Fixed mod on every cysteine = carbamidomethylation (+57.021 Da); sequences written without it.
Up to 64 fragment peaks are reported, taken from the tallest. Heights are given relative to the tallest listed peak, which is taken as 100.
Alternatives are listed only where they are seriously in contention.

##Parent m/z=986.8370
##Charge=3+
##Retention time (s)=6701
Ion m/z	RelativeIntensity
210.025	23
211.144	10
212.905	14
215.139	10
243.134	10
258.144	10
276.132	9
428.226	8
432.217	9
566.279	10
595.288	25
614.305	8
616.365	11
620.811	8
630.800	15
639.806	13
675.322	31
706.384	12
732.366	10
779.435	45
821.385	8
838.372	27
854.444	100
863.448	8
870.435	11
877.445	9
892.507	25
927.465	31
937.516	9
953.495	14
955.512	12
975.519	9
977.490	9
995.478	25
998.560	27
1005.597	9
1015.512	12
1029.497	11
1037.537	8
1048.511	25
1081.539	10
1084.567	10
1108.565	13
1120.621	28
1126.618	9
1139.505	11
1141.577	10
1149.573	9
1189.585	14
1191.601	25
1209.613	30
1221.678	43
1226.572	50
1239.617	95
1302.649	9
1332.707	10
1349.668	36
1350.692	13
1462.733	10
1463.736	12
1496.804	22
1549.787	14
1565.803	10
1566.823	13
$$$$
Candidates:
1) LGNEN[+0.9840]HTAPITEALFQTDLIYNLLEK, 0.50
2) LGN[+0.9840]ENHTAPITEALFQTDLIYNLLEK, 0.40
Marked peaks (best match): [(258.144, "y2-H2O"), (566.279, "b11-H2O(2+)"), (616.365, "y5"), (630.800, "b12-H2O(2+)"), (639.806, "b12(2+)"), (675.322, "b13(2+)"), (779.435, "y6"), (838.372, "b8"), (892.507, "y7"), (1005.597, "y8"), (1048.511, "b10"), (1081.539, "b20-H2O(2+)"), (1120.621, "y9"), (1149.573, "b11"), (1221.678, "y10"), (1332.707, "y11-NH3"), (1462.733, "b14"), (1463.736, "b14 13C"), (1496.804, "y12")]

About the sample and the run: In terms of species, the sample is from Homo sapiens. Recorded for this sample: material: lung tissue; clinical group: lung adenocarcinoma tumor; method: nanoLC-MS/MS, Q Exactive Plus, data-dependent, label-free. MS2 fragmentation method: HCD.